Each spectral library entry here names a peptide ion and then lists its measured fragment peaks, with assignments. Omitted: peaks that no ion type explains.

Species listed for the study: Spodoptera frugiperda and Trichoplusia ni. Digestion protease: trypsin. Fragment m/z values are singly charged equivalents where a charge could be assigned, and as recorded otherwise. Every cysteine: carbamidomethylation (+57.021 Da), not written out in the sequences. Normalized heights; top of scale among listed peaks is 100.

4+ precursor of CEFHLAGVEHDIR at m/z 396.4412
- 110.072 89 (imm(H))
- 120.081 100 (imm(F))
- 133.043 10 (a_1)
- 175.119 38 (y_1)
- 223.155 10 (internal-HL-CO)
- 251.151 22 (internal-HL)
- 285.134 16 (internal-FH)
- 288.203 96 (y_2)
- 382.872 8 (y_10^3)
- 398.219 8 (internal-FHL)
- 403.230 20 (y_3)
- 540.289 44 (y_4)
- 651.320 22 (y_5-H2O)
- 669.333 24 (y_5)
- 825.421 23 (y_7)
- 896.458 22 (y_8)
How sure: 99%

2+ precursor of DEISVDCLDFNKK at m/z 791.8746
- 129.103 20 (y_1-H2O)
- 130.087 8 (y_1-NH3)
- 147.113 13 (y_1)
- 159.113 12 (internal-SV-CO)
- 169.097 29 (internal-SV-H2O)
- 187.108 8 (internal-SV)
- 201.124 11 (internal-IS)
- 217.082 43 (a_2)
- 245.077 100 (b_2)
- 276.065 8 (internal-DC)
- 358.161 14 (b_3)
- 389.252 10 (y_3)
- 427.184 23 (b_4-H2O)
- 526.252 10 (b_5-H2O)
- 536.319 17 (y_4)
- 651.345 11 (y_5)
- 924.461 19 (y_7)
- 1039.488 30 (y_8)
- 1138.555 16 (y_9)
- 1225.589 36 (y_10)
How sure: 99%